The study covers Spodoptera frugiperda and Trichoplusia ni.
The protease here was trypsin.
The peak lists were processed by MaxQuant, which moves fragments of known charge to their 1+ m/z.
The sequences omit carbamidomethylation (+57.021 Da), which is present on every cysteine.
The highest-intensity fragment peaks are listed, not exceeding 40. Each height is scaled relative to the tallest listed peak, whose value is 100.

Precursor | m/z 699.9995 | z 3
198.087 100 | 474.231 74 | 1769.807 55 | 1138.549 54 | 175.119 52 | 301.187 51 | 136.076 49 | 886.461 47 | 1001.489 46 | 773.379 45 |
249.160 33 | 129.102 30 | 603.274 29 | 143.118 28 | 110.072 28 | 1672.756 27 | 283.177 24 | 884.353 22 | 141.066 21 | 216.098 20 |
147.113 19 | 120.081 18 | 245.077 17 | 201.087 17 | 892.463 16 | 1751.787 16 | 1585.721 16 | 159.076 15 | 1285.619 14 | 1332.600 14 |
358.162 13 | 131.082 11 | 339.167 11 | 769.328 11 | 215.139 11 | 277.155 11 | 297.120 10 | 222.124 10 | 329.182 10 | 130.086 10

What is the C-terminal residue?
R, arginine.

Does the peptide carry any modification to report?
No.

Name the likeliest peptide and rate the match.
{"GTGLPSGENFHDLGLEPSDR": "very high"}

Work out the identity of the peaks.
110.072	H immonium
120.081	F immonium
131.082	a2
141.066	b2-H2O
159.076	b2
175.119	y1
198.087	b3-H2O
216.098	b3
301.187	a4
329.182	b4
474.231	y4
603.274	y5
773.379	y7
886.461	y8
1001.489	y9
1138.549	y10
1285.619	y11
1585.721	y14
1672.756	y15
1751.787	y16-H2O
1769.807	y16

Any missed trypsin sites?
No.

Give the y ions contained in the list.
y1, y4, y5, y7, y8, y9, y10, y11, y14, y15 and y16.

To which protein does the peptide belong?
Latrophilin Cirl isoform X1 (LOC118280800, A0A9R0DYG6, Spodoptera frugiperda), residues 421 to 440 (not unique: other genes encoding it, 1).